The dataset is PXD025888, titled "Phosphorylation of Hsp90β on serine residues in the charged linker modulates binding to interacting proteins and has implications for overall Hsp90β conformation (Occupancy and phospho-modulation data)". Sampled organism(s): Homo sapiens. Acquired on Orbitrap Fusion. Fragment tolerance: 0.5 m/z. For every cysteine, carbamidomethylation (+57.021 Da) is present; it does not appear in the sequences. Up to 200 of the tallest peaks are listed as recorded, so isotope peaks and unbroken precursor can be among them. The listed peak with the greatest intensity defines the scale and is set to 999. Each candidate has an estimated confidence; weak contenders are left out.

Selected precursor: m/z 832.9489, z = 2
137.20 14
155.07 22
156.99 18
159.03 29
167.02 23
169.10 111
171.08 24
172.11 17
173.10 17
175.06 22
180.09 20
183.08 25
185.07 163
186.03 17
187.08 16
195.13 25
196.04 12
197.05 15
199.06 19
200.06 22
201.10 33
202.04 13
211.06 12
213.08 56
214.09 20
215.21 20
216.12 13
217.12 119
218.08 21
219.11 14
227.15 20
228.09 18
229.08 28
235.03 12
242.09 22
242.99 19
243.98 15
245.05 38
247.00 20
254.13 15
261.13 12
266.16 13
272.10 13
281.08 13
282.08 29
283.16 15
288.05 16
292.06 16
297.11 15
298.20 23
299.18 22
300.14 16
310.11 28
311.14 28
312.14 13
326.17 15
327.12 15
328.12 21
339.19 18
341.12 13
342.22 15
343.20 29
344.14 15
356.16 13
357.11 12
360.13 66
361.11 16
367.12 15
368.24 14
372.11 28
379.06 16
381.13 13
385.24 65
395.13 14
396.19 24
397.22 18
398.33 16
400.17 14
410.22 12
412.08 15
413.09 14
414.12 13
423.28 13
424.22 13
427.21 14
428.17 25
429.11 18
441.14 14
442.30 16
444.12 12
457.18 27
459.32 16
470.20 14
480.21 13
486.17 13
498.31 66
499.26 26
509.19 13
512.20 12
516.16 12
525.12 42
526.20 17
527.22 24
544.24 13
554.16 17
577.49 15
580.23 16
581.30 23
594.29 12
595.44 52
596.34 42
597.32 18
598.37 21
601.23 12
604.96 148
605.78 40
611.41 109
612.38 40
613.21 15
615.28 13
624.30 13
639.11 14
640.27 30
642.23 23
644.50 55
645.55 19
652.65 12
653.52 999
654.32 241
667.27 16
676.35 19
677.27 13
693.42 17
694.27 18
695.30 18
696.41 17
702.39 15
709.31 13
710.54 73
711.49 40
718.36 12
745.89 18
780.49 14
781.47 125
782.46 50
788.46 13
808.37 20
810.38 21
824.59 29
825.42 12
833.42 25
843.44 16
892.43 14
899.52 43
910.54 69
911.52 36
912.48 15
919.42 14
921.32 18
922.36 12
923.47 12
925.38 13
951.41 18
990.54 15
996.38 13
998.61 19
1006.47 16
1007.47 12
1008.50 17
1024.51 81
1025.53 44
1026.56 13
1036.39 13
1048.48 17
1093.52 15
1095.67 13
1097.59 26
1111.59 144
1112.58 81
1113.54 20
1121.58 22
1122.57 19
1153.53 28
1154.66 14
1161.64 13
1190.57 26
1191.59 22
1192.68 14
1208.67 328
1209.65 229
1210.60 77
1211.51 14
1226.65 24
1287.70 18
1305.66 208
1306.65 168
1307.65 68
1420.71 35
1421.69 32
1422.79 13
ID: LMDPPSNEAVLLSIR[+10.0083]
Confidence: 99%
Formula: C66[13C]6H123N15[15N]4O23S
Theoretical neutral mass: 1663.8843 Da
Precursor error: -0.6 ppm
Share of listed intensity explained: 51%
Cleavages seen: 13 of 14
Protein match: ATP-dependent DNA/RNA helicase DHX36 (DHX36, Q9H2U1)
Protein positions: 658-672
Residues whose order the peaks leave open: L1-M2
Ion assignments:
m/z 167.02: y1-H2O
m/z 185.07: y1
m/z 217.12: a2
m/z 227.15: b2-H2O
m/z 245.05: b2
m/z 298.20: y2
m/z 360.13: b3
m/z 361.11: b3 isotope
m/z 385.24: y3
m/z 457.18: b4
m/z 498.31: y4
m/z 499.26: y4 isotope
m/z 604.96: y11++
m/z 611.41: y5
m/z 612.38: y5 isotope
m/z 653.52: y12++
m/z 710.54: y6
m/z 711.49: y6 isotope
m/z 781.47: y7
m/z 782.46: y7 isotope
m/z 910.54: y8
m/z 911.52: y8 isotope
m/z 1024.51: y9
m/z 1025.53: y9 isotope
m/z 1111.59: y10
m/z 1112.58: y10 isotope
m/z 1190.57: y11-H2O
m/z 1208.67: y11
m/z 1209.65: y11 isotope
m/z 1305.66: y12
m/z 1306.65: y12 isotope
m/z 1420.71: y13
m/z 1421.69: y13 isotope